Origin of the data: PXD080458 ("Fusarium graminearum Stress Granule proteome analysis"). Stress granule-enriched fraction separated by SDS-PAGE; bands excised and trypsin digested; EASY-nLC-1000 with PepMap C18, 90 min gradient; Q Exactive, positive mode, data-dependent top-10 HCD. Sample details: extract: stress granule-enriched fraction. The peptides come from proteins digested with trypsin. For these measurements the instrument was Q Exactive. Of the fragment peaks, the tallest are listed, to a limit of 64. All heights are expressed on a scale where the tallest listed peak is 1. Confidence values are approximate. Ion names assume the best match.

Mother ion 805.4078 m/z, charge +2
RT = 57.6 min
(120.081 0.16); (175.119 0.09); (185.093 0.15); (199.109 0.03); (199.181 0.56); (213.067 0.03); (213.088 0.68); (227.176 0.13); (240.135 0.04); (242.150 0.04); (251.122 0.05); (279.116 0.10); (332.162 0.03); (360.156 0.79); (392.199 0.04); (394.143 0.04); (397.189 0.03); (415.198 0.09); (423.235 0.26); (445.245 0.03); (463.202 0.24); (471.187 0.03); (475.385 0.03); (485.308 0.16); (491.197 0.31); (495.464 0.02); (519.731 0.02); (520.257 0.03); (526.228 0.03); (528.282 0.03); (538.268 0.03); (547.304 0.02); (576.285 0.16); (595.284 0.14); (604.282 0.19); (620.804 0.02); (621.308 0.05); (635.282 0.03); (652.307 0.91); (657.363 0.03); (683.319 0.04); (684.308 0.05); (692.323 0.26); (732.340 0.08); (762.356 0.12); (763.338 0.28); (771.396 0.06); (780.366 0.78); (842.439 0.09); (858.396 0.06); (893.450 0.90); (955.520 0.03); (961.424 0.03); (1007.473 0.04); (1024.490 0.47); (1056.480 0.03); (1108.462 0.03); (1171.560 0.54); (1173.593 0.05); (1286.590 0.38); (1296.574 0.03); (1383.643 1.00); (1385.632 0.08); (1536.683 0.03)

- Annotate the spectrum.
  y1 at 175.119, y3 at 423.235, y4 at 538.268, y5 at 595.284, y6 at 652.307, y7 at 780.366, y8 at 893.450, y9 at 1024.490, y10 at 1171.560, y11 at 1286.590, y12 at 1383.643, y12^2+ at 692.323, b2 at 227.176, y4-H2O at 520.257, y6-NH3 at 635.282, y7-H2O at 762.356, y7-NH3 at 763.338, y9-NH3 at 1007.473, y12-H2O^2+ at 683.319, a2 at 199.181, internal PD-CO at 185.093, internal PD at 213.088, internal LQ at 242.150, internal FM-CO at 251.122, internal FM at 279.116, internal PDF at 360.156, internal FML at 392.199, internal DFM at 394.143, internal PDFM at 491.197, internal PDFML at 604.282, internal PDFMLQ at 732.340, imm. F at 120.081

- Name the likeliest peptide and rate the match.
  1. IIPDFMLQGGDFTR, probability 99%

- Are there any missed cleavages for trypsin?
  No, none.

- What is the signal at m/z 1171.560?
  m/z 1171.560 = y10; the last 10 residues (FMLQGGDFTR), charge 1+.

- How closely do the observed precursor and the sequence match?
  Calculated m/z 805.4058 implies an error of +2.5 ppm.

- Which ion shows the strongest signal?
  m/z 1383.643 is labelled y12, which refers to the last 12 residues (PDFMLQGGDFTR), charge 1+.